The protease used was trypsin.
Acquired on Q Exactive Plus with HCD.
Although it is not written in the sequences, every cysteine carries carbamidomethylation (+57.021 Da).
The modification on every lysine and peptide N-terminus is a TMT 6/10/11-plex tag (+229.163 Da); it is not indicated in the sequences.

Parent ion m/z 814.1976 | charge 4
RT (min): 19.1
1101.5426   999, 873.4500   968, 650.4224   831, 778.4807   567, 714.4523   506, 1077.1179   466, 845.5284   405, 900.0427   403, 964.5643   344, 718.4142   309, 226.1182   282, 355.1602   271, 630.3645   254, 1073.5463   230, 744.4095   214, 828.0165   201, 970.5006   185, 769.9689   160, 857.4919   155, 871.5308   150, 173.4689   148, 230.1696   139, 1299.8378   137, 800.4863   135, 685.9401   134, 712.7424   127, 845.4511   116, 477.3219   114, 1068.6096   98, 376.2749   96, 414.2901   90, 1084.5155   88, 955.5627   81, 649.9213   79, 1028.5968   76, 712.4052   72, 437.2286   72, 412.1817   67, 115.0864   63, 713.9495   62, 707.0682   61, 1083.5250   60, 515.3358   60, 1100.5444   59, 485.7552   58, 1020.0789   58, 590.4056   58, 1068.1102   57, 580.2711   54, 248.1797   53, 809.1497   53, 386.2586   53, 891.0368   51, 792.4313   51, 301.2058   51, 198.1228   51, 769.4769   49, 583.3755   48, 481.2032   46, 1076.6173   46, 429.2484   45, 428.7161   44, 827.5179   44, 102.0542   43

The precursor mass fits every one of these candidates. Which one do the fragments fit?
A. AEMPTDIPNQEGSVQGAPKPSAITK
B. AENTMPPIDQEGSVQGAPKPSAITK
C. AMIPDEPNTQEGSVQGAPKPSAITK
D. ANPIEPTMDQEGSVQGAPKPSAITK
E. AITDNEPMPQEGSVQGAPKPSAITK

AITDNEPMPQEGSVQGAPKPSAITK, labeled E.

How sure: almost certain
Labelled peaks: [(102.0542, "Imm-E"), (198.1228, "int. PQ-28"), (226.1182, "int. PQ"), (230.1696, "cleaved tag"), (301.2058, "b1"), (355.1602, "int. PQE"), (376.2749, "y1"), (412.1817, "int. PQEG"), (414.2901, "b2"), (477.3219, "y2"), (515.3358, "b3"), (583.3755, "int. GAPK"), (590.4056, "y3"), (630.3645, "b4"), (650.4224, "y8^2+"), (685.9401, "y9^2+"), (714.4523, "y10^2+"), (718.4142, "y17^3+"), (744.4095, "b5"), (769.4769, "y11-18^2+"), (769.9689, "y11-17^2+"), (778.4807, "y11^2+"), (827.5179, "y6-18"), (828.0165, "y12^2+"), (845.4511, "a6"), (845.5284, "y6"), (871.5308, "y13^2+"), (873.4500, "b6"), (891.0368, "y14-18^2+"), (900.0427, "y14^2+"), (955.5627, "y15-18^2+"), (964.5643, "y15^2+"), (970.5006, "b7"), (1020.0789, "y16-17^2+"), (1028.5968, "y16^2+"), (1068.1102, "y17-18^2+"), (1068.6096, "y17-17^2+"), (1073.5463, "a8"), (1077.1179, "y17^2+"), (1083.5250, "b8-18"), (1084.5155, "b8-17"), (1101.5426, "b8"), (1299.8378, "y8")]